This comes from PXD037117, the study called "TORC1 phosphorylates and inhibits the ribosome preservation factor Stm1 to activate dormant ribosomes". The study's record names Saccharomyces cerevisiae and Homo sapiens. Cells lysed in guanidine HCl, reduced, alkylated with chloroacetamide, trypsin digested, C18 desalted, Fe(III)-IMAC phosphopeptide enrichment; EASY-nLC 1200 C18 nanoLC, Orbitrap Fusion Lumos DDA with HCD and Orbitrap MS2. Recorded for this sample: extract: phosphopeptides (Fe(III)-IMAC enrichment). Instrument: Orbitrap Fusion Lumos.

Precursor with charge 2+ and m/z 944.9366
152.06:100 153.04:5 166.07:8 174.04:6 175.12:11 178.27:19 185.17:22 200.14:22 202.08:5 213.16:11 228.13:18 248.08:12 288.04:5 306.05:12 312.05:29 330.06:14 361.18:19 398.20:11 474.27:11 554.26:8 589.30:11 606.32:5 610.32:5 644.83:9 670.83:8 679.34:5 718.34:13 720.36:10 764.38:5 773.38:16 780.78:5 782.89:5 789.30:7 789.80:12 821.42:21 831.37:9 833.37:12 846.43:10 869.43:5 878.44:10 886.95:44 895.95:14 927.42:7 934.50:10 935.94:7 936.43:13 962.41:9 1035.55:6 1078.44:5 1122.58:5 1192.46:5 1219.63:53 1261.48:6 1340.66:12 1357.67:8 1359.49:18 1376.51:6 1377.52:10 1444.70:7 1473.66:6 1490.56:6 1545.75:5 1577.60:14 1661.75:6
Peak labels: [(175.12, "y_1"), (606.32, "y_5"), (720.36, "y_6"), (821.42, "y_7"), (934.50, "y_8"), (1035.55, "y_9"), (1122.58, "y_10"), (1219.63, "y_11"), (610.32, "y_11 2+"), (1473.66, "y_13"), (1661.75, "y_15"), (831.37, "y_15 2+"), (228.13, "b_2"), (589.30, "y_5-NH3"), (644.83, "y_12-H3PO4 2+"), (398.20, "b_4-H2O"), (200.14, "a_2"), (895.95, "parent-H3PO4 2+"), (935.94, "parent-H2O 2+"), (936.43, "parent-NH3 2+")]
Assignment: NITSSS(ph)PSTITNESSKR
How sure: 0.95
Also possible: -
Elemental formula: C72H126N23O34P
Monoisotopic mass: 1887.8575 Da
Intensity explained: 31%
Backbone bonds with an ion: 10 of 16